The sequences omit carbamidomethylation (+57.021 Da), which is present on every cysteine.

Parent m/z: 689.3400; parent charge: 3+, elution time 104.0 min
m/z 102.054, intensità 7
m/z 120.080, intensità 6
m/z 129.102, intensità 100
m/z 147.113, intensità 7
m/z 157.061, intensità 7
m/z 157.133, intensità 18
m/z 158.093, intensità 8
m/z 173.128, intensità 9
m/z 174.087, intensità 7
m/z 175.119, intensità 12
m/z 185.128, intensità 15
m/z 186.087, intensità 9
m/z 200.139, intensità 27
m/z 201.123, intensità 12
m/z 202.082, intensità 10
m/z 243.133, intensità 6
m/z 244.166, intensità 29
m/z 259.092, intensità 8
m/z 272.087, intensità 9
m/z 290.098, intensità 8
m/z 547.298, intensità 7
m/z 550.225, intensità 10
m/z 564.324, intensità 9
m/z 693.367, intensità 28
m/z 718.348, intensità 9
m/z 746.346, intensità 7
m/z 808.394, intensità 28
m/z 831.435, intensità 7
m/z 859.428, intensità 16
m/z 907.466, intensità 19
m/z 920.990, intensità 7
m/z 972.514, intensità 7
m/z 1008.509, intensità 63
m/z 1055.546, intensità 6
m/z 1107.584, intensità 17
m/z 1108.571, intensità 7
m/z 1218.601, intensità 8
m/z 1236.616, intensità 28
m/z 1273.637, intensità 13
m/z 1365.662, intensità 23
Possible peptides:
#1 LANSSDLEEVTVDENKFR - 0.99
PTMs: none
Chemical formula: C87H140N24O34
Calculated monoisotopic mass: 2064.9964 Da
Cleavages seen: 10 of 17
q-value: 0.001
Observed mass: 2064.998 Da
Order not fixed by the main ion series: L1-A2, N3-L7, N15-F17
Assigned peaks: E immonium = 102.054 | F immonium = 120.080 | a2 = 157.133 | y1-NH3 = 158.093 | int VT-CO = 173.128 | int NS-CO = 174.087 | y1 = 175.119 | b2 = 185.128 | int AN = 186.087 | int VT = 201.123 | int NS = 202.082 | int LE = 243.133 | int EE = 259.092 | int SSD-H2O = 272.087 | int SSD = 290.098 | y4-NH3 = 547.298 | y4 = 564.324 | y5 = 693.367 | y6 = 808.394 | y7 = 907.466 | y8 = 1008.509 | y9 = 1107.584 | y10-H2O = 1218.601 | y10 = 1236.616 | y11 = 1365.662

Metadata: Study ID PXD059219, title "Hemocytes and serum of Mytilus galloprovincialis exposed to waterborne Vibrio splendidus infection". Taxon: Mytilus galloprovincialis. The sample: run type: fraction series; material: hemocytes; tmt mix: 5 control and 5 Vibrio splendidus infected pools; fraction: high pH fraction 1. Cleavage enzyme: trypsin. The mass spectrometer used for acquisition was LTQ Orbitrap Elite.